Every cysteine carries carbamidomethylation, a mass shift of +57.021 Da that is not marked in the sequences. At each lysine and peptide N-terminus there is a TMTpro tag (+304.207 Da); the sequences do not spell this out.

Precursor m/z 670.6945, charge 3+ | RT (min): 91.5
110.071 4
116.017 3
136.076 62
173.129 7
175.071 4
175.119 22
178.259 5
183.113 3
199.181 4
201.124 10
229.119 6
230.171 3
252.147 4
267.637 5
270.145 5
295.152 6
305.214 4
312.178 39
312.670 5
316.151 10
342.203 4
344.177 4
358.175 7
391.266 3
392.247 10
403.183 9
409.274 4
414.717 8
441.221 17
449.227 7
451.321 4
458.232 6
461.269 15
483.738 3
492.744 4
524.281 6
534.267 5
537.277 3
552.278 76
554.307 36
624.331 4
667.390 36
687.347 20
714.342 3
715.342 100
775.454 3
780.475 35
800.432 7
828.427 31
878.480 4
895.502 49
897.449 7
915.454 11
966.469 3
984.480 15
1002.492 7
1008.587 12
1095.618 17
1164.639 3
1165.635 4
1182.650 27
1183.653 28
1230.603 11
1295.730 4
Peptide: SCYLSSLDLLLEHR (near certain)
Molecular formula: C82[13C]7H145N21[15N]2O27S
Calculated mass: 2009.0577 Da
Mass error: +2.0 ppm
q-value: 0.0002
Species: Mus musculus
Measured neutral mass: 2009.062 Da
Order not shown by the fragments: none
Peak labels:
110.071 4 imm(H)
116.017 3 none
136.076 62 imm(Y)
173.129 7 int(LS-CO)
175.071 4 int(SS)
175.119 22 y1+
178.259 5 none
183.113 3 int(LS-H2O)
199.181 4 none
201.124 10 int(LS)
229.119 6 int(LD)
230.171 3 none
252.147 4 none
267.637 5 none
270.145 5 none
295.152 6 y2-NH3+
305.214 4 cleaved tag
312.178 39 y2+
312.670 5 none
316.151 10 int(SLD)
342.203 4 int(LDL)
344.177 4 none
358.175 7 none
391.266 3 none
392.247 10 b1+
403.183 9 int(SSLD)
409.274 4 none
414.717 8 none
441.221 17 y3+
449.227 7 none
451.321 4 none
458.232 6 none
461.269 15 none
483.738 3 none
492.744 4 none
524.281 6 a2+
534.267 5 b2-H2O+
537.277 3 y4-NH3+
552.278 76 b2+
554.307 36 y4+
624.331 4 none
667.390 36 y5+
687.347 20 a3+
714.342 3 none
715.342 100 b3+
775.454 3 none
780.475 35 y6+
800.432 7 a4+
828.427 31 b4+
878.480 4 y7-NH3+
895.502 49 y7+
897.449 7 b5-H2O+
915.454 11 b5+
966.469 3 none
984.480 15 b6-H2O+
1002.492 7 b6+
1008.587 12 y8+
1095.618 17 y9+
1164.639 3 y10-H2O+
1165.635 4 y10-H2O+ isotope
1182.650 27 y10+
1183.653 28 y10+ isotope
1230.603 11 b8+
1295.730 4 y11+

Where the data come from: Sample organism: Mus musculus. Sample details: material: heart. Protein cleavage by trypsin. Peptides were fragmented with HCD and the spectra were recorded on Orbitrap Fusion Lumos.